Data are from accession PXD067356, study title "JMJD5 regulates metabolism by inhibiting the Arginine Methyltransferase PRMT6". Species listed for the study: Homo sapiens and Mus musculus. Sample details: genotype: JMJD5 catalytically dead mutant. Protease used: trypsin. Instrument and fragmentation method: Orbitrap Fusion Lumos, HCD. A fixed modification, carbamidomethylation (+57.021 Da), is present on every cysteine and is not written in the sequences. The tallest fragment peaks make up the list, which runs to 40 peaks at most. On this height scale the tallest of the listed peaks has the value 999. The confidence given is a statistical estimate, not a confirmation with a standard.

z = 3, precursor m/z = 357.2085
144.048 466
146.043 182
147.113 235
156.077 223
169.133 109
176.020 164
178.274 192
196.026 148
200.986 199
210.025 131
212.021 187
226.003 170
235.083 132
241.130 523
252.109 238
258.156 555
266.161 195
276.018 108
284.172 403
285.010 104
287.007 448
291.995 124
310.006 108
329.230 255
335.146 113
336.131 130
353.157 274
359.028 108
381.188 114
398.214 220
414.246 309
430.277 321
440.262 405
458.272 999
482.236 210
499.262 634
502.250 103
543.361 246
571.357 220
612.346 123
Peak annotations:
ion	m/z
b4	458.27
y4	499.26
b2	258.16
b2-NH3	241.13
b4-H2O	440.26
y2	284.17
a4	430.28
int. TNH	353.16
a3	329.23
a5	543.36
int. NH	252.11
y1	147.11
y3	398.21
b5	571.36
y4-NH3	482.24
y2-H2O	266.16
y5	612.35
y3-NH3	381.19
int. TNH-H2O	335.15
Best hit: TRVTLTNHK (very strong)
Elemental formula: C45H80N16O14 | Calculated mass: 1068.6040 Da | Mass error: -0.3 ppm | Explained intensity: 62% | Bond coverage: 6 of 8 | Observed mass: 1068.604 Da